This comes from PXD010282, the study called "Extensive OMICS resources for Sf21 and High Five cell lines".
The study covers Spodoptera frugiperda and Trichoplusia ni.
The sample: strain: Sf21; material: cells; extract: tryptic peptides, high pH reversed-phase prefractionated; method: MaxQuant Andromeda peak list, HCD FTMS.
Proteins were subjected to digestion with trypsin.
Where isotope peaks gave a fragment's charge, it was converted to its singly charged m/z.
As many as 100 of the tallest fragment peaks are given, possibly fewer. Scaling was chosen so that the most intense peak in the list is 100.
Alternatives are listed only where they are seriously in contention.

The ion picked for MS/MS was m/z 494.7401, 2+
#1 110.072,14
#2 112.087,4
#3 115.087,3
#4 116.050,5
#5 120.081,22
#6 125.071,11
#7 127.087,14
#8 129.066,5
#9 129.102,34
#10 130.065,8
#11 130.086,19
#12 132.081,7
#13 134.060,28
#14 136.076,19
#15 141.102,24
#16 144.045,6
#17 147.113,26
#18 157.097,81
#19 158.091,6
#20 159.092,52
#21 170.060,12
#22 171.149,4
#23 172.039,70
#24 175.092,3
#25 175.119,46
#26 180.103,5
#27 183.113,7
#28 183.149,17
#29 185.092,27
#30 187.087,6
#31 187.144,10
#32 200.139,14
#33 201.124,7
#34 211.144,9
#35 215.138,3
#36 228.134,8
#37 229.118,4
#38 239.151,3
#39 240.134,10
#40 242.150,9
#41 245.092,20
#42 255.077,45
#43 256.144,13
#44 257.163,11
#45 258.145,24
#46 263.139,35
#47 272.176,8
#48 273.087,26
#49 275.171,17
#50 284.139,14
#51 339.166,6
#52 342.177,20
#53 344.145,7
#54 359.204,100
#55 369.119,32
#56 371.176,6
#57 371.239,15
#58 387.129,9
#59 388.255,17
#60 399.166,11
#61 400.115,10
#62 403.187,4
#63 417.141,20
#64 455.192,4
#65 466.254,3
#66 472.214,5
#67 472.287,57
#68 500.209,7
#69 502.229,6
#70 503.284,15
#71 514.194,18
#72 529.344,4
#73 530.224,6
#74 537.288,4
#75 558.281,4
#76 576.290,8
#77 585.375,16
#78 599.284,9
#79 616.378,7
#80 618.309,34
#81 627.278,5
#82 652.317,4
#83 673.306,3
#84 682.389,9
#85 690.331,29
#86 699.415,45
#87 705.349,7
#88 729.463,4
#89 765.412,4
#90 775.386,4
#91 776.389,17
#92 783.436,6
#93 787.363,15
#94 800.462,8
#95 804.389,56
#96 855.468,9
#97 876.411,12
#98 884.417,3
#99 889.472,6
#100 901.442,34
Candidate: SPWDDLQK
Match probability: 0.99
Not ruled out: none found
Mods: none; Mass error: -0.5 ppm; Matched intensity: 33%; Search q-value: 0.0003; Order taken from the database: none
Assigned peaks: 129.10 y1-H2O, 130.09 y1-NH3, 147.11 y1, 157.10 a2, 159.09 imm(W), 185.09 b2, 257.16 y2-H2O, 258.15 y2-NH3, 275.17 y2, 344.15 internal-DDL, 371.18 b3, 388.26 y3, 399.17 internal-PWD, 417.14 internal-WDD, 503.28 y4, 514.19 internal-PWDD, 530.22 internal-WDDL, 618.31 y5, 627.28 internal-PWDDL, 787.36 y6-NH3, 804.39 y6, 884.42 y7-NH3, 901.44 y7